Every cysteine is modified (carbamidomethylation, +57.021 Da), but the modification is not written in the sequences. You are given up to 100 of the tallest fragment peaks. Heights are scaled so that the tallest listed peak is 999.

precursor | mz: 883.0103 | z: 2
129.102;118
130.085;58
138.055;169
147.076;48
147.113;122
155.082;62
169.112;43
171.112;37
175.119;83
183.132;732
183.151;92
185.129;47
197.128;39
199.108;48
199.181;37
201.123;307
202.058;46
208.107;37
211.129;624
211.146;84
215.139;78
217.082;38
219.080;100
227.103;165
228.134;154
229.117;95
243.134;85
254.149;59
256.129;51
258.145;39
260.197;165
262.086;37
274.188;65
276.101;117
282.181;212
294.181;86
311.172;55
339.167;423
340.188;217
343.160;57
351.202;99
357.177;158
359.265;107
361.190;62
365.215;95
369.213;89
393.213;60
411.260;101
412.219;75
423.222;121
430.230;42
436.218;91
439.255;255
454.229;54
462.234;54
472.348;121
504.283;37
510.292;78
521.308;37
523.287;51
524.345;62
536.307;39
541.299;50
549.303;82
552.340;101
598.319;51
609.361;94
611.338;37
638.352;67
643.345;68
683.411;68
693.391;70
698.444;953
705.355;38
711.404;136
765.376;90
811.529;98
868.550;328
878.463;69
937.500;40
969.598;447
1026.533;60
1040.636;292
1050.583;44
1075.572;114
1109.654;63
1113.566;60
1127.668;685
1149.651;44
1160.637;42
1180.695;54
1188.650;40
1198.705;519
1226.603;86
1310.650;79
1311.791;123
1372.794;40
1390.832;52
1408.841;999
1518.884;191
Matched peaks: 147.113 is y1 +K; 260.197 is y2 +L; 359.265 is y3 +V; 472.348 is y4 +L; 698.444 is y6 +PE; 811.529 is y7 +L; 868.550 is y8 +G; 969.598 is y9 +T; 1040.636 is y10 +A; 1127.668 is y11 +S; 1198.705 is y12 +A; 1311.791 is y13 +L; 1408.841 is y14 +P; 229.117 is b2 +EV; 357.177 is b3 +Q; 454.229 is b4 +P; 638.352 is b6 +LA; 129.102 is y1-H2O; 130.085 is y1-NH3; 1109.654 is y11-H2O; 1180.695 is y12-H2O; 1390.832 is y14-H2O; 1518.884 is y15-H2O; 339.167 is b3-H2O; 436.218 is b4-H2O; 549.303 is b5-H2O; 201.123 is a2; 171.112 is int. GL; 183.151 is int. PL-CO; 185.129 is int. LA; 199.108 is int. PE-CO; 211.146 is int. PL; 215.139 is int. EL-CO; 227.103 is int. PE; 228.134 is int. VQ; 243.134 is int. EL; 282.181 is int. PLA; 340.188 is int. LPE; 369.213 is int. PLAS; 439.255 is int. PELV; 541.299 is int. PLASAT; 552.340 is int. PELVL
Possible peptides:
1. EVQPLASATGLPELVLK, 0.99
Modified residues: none | Monoisotopic mass: 1764.0033 Da | Precursor error: +1.6 ppm | Share of listed intensity explained: 63% | Backbone bonds with an ion: 14 of 16 | Protein: Clustered mitochondria protein homolog (LOC112293433, A0A2K1J799) | Neutral mass: 1764.006 Da | Residues the ladder does not order: E1-V2, P12-E13
Further peaks fit a co-eluting peptide: AM[Oxidation]GIM[Oxidation]NSFINDIFEK (2+, m/z 881.41): 219.080 is b2; 276.101 is b3; 423.222 is y3; 536.307 is y4; 765.376 is y6; 878.463 is y7; 1226.603 is y10

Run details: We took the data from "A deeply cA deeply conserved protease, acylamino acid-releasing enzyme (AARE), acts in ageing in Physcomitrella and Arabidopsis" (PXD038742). Sample details: organism: Physcomitrella patens. The proteins underwent trypsin digestion. The measurements were made on Q Exactive.